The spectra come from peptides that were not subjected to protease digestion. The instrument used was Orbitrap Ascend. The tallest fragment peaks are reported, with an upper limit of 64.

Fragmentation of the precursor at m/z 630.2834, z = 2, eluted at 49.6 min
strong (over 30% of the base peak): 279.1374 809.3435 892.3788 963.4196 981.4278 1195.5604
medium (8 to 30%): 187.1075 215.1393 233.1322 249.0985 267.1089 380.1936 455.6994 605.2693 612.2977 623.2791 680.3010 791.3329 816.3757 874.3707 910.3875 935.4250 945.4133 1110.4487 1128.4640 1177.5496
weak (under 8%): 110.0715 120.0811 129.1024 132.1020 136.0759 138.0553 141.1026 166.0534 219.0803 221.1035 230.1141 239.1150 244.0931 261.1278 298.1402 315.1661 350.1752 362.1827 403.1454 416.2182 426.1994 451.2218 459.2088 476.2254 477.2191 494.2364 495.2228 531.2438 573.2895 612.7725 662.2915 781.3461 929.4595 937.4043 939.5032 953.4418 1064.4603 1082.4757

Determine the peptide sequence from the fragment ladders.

Given a precursor m/z of 630.2834 and a charge of 2+, the neutral mass equals 1258.552 Da.

y series, reading in from the C-terminus, initial value water plus a proton (19.018):
y1 132.1020: +113.0842 = L/I
y2 279.1374: +147.0354 = M(+15.99)
y3 350.1752: +71.0378 = A
y4 451.2218: +101.0466 = T
Delta (MH+ - last y): 808.34 = a stretch that the mass alone does not identify

Here is the b series, read from the N-terminus and starting from a proton (1.007):
b2 267.1089: +266.1016 = a gap that fits E + H (order open)
b3 380.1936: +113.0847 = L/I
b4 494.2364: +114.0428 = N
b5 623.2791: +129.0427 = E
b6 680.3010: +57.0219 = G
b7 809.3435: +129.0425 = E
b8 910.3875: +101.0440 = T
b9 981.4278: +71.0403 = A
b10 1128.4640: +147.0362 = M(+15.99)
Last b ion to whole peptide (MH+, less water): 113.08 = L/I

That gives [266.1016 Da]LNEGETAM(ox)L; these steps do not settle the rest. Read L as L or I.

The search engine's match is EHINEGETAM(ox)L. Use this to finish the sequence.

266.1016 = EH (calculated 266.102)
Calculated mass 1258.550 Da; observed 1258.552 Da.

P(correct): 0.99
Annotation: 132.10 (y1), 279.14 (y2), 350.18 (y3), 451.22 (y4), 267.11 (b2), 380.19 (b3), 494.24 (b4), 623.28 (b5), 680.30 (b6), 809.34 (b7), 910.39 (b8), 455.70 (b8++), 981.43 (b9), 1128.46 (b10), 215.14 (y2-CH4SO), 261.13 (y2-H2O), 573.29 (y6-CH4SO), 816.38 (y8-CH4SO), 929.46 (y9-CH4SO), 249.10 (b2-H2O), 362.18 (b3-H2O), 476.23 (b4-H2O), 605.27 (b5-H2O), 662.29 (b6-H2O), 791.33 (b7-H2O), 892.38 (b8-H2O), 963.42 (b9-H2O), 1064.46 (b10-CH4SO), 1110.45 (b10-H2O), 239.12 (a2), 781.35 (a7), 219.08 (int AM(ox)), 244.09 (int NE), 110.07 (imm. H)